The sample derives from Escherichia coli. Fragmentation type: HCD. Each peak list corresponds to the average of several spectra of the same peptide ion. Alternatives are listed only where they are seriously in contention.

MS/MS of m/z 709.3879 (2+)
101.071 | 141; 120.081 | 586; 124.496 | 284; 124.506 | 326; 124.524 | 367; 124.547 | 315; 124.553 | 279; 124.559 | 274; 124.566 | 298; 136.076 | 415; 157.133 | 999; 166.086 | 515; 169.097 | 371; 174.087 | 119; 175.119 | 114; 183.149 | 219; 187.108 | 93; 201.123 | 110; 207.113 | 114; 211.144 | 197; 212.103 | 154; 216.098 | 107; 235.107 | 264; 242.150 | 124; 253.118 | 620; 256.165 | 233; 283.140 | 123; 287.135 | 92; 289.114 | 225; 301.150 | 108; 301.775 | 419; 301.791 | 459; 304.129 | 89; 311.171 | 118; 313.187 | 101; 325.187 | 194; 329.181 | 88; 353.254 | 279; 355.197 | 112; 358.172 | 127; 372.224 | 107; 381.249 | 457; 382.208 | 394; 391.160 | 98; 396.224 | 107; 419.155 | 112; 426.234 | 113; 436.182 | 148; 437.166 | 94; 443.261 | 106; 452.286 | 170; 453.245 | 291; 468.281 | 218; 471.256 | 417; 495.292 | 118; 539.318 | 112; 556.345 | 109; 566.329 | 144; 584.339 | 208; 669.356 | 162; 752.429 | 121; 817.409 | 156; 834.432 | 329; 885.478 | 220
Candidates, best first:
1. AIASAGLPALVSNSF | very likely
Calculated mass: 1416.7613 Da; Order not fixed by the main ion series: A1-A3, S4-G6, P8-A9, L10-N13
Peak annotations:
y1 166.09
y2 253.12
y8 834.43
b3 256.17
b6 471.26
b7 584.34
b9 752.43
y2-H2O 235.11
y4-H2O 436.18
y4-NH3 437.17
y8-NH3 817.41
b4-H2O 325.19
b5-H2O 396.22
b6-H2O 453.25
b7-H2O 566.33
a2 157.13
a6 443.26
a7 556.35
internal SAG 216.10
internal AGL 242.15
internal VSN-H2O 283.14
internal ASAG 287.14
internal SNS 289.11
internal VSN 301.15
internal SAGL 329.18
internal PALV 381.25
internal PALVS 468.28
imm(F) 120.08